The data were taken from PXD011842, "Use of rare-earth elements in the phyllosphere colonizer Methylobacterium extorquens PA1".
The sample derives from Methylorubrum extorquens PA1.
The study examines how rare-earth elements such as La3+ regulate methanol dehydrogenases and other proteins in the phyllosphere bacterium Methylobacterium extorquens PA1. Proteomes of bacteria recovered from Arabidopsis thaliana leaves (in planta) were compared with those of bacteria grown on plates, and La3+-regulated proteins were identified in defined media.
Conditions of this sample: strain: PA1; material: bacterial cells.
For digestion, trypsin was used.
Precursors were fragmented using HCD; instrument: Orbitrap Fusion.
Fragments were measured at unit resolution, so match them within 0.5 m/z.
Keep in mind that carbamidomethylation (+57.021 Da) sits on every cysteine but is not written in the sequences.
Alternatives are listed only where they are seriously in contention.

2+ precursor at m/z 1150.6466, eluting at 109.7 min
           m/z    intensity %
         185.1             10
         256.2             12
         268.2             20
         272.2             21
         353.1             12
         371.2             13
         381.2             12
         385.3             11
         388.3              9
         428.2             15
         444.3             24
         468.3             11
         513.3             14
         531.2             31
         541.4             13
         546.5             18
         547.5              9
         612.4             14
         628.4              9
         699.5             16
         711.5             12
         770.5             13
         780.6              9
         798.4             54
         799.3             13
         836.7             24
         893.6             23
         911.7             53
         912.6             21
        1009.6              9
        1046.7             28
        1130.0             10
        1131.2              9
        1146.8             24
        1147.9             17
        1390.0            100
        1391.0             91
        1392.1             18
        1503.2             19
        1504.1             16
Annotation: 272.2: y2 +PR, 385.3: y3 +L, 836.7: y8, 1046.7: y10 +PL, 1390.0: y13 +PVF, 1503.2: y14 +I, 185.1: b2 +SP, 256.2: b3 +A, 371.2: b4 +D, 531.2: b5 +C, 628.4: b6 +P, 699.5: b7 +A, 798.4: b8 +V, 911.7: b9 +I, 353.1: b4-H2O, 513.3: b5-H2O, 780.6: b8-H2O, 893.6: b9-H2O, 770.5: a8, 799.3: b8 isotope, 912.6: b9 isotope, 1391.0: y13 isotope, 1504.1: y14 isotope
Leading candidate: SPADCPAVIPVFPLPGALLLPR
Est. probability: 0.99
Modified residues: only the fixed ones; Monoisotopic mass: 2299.2762 Da; Share of listed intensity explained: 71%; Backbone bonds with an ion: 12 of 21; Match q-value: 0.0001; Source protein: LON peptidase substrate-binding domain-containing protein (BK022_18675, A0A1S1P367); Protein positions: 9-30; Measured neutral mass: 2299.279 Da